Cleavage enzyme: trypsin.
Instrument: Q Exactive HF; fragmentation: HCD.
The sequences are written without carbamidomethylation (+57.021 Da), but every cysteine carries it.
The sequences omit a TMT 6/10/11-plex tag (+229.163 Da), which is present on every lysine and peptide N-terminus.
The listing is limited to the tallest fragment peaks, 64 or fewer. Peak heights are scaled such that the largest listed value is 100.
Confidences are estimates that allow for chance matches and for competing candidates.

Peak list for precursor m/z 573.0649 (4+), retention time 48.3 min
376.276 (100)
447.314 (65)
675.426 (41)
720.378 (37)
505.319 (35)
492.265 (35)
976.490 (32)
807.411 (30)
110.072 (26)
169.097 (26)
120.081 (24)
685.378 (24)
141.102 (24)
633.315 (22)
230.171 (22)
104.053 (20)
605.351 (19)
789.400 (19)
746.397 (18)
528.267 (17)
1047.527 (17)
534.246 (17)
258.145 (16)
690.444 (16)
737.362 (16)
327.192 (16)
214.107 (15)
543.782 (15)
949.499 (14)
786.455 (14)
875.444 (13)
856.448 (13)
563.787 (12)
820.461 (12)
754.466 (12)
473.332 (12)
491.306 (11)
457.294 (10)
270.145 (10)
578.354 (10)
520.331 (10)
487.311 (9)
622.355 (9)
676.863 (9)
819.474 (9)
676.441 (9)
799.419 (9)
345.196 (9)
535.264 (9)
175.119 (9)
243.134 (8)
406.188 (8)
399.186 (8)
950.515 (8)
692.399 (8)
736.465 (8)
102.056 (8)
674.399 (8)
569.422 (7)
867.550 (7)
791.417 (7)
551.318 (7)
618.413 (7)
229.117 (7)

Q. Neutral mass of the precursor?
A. Multiplying (m/z − 1.00728) by 4 gives a neutral mass of 2288.230 Da.

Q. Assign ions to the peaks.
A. 102.056: imm. E; 104.053: imm. M; 110.072: imm. H; 120.081: imm. F; 229.117: int(ID); 230.171: cleaved tag; 258.145: int(SLG); 345.196: b1; 376.276: y1; 447.314: y2; 492.265: b2; 543.782: y7(2+); 578.354: y3; 605.351: b3; 676.863: y10-NH3(2+); 685.378: y10(2+); 692.399: y4; 720.378: b4; 789.400: b5-H2O; 799.419: b12(2+); 807.411: b5; 820.461: y5; 856.448: b13(2+); 949.499: y6

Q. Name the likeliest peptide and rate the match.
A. DFIDSLGLLHEQNMAK (99%)